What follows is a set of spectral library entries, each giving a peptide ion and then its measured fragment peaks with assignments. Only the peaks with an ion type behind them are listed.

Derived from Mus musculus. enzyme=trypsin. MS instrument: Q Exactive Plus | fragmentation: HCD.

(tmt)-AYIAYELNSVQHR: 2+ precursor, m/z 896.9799
110.072, 306 "Imm-H"
136.076, 133 "Imm-Y"
157.108, 41 "y1-H2O"
158.093, 98 "y1-NH3"
175.119, 779 "y1"
230.170, 976 "whole tag"
266.125, 60 "internal QH"
273.212, 491 "a1"
277.155, 42 "internal YI"
293.112, 59 "internal YE"
295.151, 177 "y2-NH3"
301.207, 999 "b1"
312.178, 130 "y2"
423.210, 55 "y3-NH3"
436.276, 308 "a2"
440.236, 83 "y3"
464.270, 940 "b2"
549.359, 171 "a3"
577.354, 508 "b3"
626.337, 79 "y5"
648.391, 471 "b4"
723.352, 53 "y6-NH3"
740.378, 112 "y6"
811.454, 197 "b5"
853.464, 229 "y7"
887.976, 61 "p-H2O++"
888.465, 216 "p-NH3++"
912.502, 42 "a6"
940.497, 299 "b6"
982.506, 126 "y8"
1053.583, 110 "b7"
1145.568, 193 "y9"
1167.622, 57 "b8"
1216.605, 344 "y10"
1236.639, 43 "b9-H2O"
1254.658, 56 "b9"
1329.690, 189 "y11"
1335.709, 47 "b10-H2O"
1481.785, 43 "b11"
1492.755, 204 "y12"
1618.832, 65 "b12"
Assignment confidence: 99%

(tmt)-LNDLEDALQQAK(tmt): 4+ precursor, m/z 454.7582
101.071, 84 "Imm-Q"
102.055, 68 "Imm-E"
157.133, 41 "internal AL-CO"
159.076, 36 "internal DA-CO"
185.128, 21 "internal AL"
187.071, 47 "internal DA"
224.159, 19 "y2++"
227.065, 51 "internal ED-H2O"
230.169, 219 "whole tag"
242.148, 55 "internal LQ"
245.076, 102 "internal ED"
257.123, 21 "internal QQ"
298.102, 59 "internal EDA-H2O"
300.154, 36 "internal DAL"
315.258, 43 "a1"
316.112, 109 "internal EDA"
343.253, 139 "b1"
358.159, 15 "internal DLE"
376.274, 445 "y1"
429.197, 16 "internal LEDA"
429.301, 25 "a2"
447.311, 399 "y2"
457.295, 189 "b2"
555.294, 47 "b3-NH3"
557.358, 30 "y3-H2O"
558.342, 103 "y3-NH3"
572.321, 999 "b3"
575.369, 196 "y3"
668.385, 21 "b4-NH3"
685.405, 108 "b4"
686.402, 118 "y4-NH3"
703.425, 49 "y4"
912.449, 14 "b6-NH3"
929.472, 72 "b6"
1000.511, 33 "b7"
Assignment confidence: 99%